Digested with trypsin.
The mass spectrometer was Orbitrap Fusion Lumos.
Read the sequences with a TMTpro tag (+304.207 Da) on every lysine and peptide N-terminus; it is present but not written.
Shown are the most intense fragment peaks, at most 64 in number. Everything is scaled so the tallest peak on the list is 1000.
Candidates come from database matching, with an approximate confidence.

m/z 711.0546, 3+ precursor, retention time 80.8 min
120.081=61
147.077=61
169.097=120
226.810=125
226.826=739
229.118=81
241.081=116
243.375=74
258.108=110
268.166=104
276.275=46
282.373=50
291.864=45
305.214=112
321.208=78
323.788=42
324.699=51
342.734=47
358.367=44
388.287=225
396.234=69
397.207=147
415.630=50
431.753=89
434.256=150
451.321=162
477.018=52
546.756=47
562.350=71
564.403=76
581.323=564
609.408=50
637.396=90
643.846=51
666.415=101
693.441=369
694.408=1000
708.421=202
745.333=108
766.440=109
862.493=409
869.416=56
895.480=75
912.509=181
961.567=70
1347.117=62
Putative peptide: EFIPAVEEGFKEQ
Reliability: near certain
Chemical formula: C86[13C]14H153N17[15N]4O29
Share of listed intensity explained: 57%
Backbone bonds with an ion: 8 of 12
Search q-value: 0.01
Source protein: Elongation factor G 2 (fusA2, Q6MP77)
Precursor neutral mass: 2130.142 Da
Order not shown by the fragments: P4-A5, G9-F10, K11-E12
Explained peaks:
mz,ion
120.081,imm(F)
147.077,y1
169.097,internal-PA
229.118,internal-VE
258.108,y2-H2O
268.166,internal-PAV
305.214,tag ion
397.207,internal-PAVE
434.256,b1
562.350,internal-KE
581.323,b2
637.396,internal-GFK
666.415,a3
694.408,b3
708.421,y3
766.440,internal-EGFK
862.493,b5
895.480,y5-NH3
912.509,y5
961.567,b6